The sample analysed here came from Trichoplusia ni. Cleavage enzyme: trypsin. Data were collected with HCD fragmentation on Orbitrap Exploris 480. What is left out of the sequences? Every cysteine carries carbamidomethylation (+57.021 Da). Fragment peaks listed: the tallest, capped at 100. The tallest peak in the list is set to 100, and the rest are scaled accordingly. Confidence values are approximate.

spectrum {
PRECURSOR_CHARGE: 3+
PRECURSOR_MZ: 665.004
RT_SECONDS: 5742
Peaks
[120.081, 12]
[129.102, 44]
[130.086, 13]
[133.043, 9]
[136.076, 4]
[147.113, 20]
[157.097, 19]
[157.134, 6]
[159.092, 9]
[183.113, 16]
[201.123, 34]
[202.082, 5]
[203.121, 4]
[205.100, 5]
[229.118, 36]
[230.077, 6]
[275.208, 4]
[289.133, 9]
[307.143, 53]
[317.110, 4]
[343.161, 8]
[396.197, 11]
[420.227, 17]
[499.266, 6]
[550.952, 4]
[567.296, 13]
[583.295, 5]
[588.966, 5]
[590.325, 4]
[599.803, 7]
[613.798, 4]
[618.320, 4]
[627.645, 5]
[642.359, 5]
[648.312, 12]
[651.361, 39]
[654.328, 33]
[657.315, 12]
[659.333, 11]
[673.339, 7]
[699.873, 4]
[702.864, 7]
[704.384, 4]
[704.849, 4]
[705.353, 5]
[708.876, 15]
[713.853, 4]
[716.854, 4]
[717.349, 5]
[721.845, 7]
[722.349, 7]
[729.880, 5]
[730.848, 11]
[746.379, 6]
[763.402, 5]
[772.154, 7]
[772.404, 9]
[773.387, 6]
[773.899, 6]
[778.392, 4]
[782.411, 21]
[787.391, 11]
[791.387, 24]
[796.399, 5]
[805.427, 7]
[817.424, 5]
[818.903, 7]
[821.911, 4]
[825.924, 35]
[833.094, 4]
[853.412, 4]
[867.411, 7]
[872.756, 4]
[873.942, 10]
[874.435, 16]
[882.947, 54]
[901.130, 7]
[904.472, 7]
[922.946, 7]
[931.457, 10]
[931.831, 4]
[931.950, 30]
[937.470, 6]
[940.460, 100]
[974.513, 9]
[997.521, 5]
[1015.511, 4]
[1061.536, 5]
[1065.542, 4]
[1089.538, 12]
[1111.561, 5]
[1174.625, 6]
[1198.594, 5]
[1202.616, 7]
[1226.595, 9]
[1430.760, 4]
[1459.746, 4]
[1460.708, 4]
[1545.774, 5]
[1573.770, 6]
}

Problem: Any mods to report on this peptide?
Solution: None to report.

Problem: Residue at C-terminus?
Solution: Lysine [K].

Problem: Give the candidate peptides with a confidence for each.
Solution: IDNSFDQRLLHSFLCK - 99%

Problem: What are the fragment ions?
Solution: 147.113 (y1), 307.143 (y2), 420.227 (y3), 567.296 (y4), 654.328 (y5), 791.387 (y6), 396.197 (y6++), 904.472 (y7), 651.361 (y10++), 708.876 (y11++), 782.411 (y12++), 825.924 (y13++), 550.952 (y13+++), 882.947 (y14++), 588.966 (y14+++), 940.460 (y15++), 229.118 (b2), 343.161 (b3), 1089.538 (b9), 1202.616 (b10), 713.853 (b12++), 1573.770 (b13), 787.391 (b13++), 129.102 (y1-H2O), 130.086 (y1-NH3), 289.133 (y2-H2O), 642.359 (y10-H2O++), 699.873 (y11-H2O++), 773.899 (y12-NH3++), 873.942 (y14-H2O++), 874.435 (y14-NH3++), 931.457 (y15-H2O++), 931.950 (y15-NH3++), 704.849 (b12-H2O++), 778.392 (b13-H2O++), 201.123 (a2), 1061.536 (a9), 1174.625 (a10), 1545.774 (a13), 659.333 (p-NH3+++), 202.082 (internal-NS), 230.077 (internal-DN), 317.110 (internal-DNS), 120.081 (immonium F), 133.043 (immonium C(cam)), 705.353 (b12-H2O++ M+1)